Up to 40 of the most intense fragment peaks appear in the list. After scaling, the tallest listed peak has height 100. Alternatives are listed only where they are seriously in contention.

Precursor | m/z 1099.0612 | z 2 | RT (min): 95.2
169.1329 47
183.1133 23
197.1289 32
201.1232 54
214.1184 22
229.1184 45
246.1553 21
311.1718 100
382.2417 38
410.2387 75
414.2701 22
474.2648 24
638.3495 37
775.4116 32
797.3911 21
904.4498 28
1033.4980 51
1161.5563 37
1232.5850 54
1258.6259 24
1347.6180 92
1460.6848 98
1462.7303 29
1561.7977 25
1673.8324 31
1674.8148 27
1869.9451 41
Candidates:
#1 EVVPVNVLDAQEEMK[+42.0106]EVAR 0.99
Theoretical neutral mass: 2196.1096 Da
Precursor mass error: -0.8 ppm
Matched intensity: 82%
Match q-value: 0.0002
Neutral mass: 2196.108 Da
Residues the ladder does not order: E1-V2, P4-V5, M14-K15, E16-V17, A18-R19
What each peak is: internal-VP-CO = 169.1329, internal-VP = 197.1289, a2 = 201.1232, internal-VN = 214.1184, b2 = 229.1184, y2 = 246.1553, internal-PVN = 311.1718, internal-VPVN = 410.2387, y4 = 474.2648, b6 = 638.3495, y6 = 775.4116, y7 = 904.4498, y8 = 1033.4980, y9 = 1161.5563, y10 = 1232.5850, y11 = 1347.6180, y12 = 1460.6848, y14 = 1673.8324, y16 = 1869.9451

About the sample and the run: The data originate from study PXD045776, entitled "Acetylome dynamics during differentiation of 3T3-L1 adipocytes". The biological material was derived from Mus musculus. Recorded for this sample: strain: 3T3-L1; material: differentiating adipocyte cells; extract: acetyl-lysine peptide immunoaffinity enrichment. Peptides were generated by digestion with trypsin. The mass spectrometer was Q Exactive HF.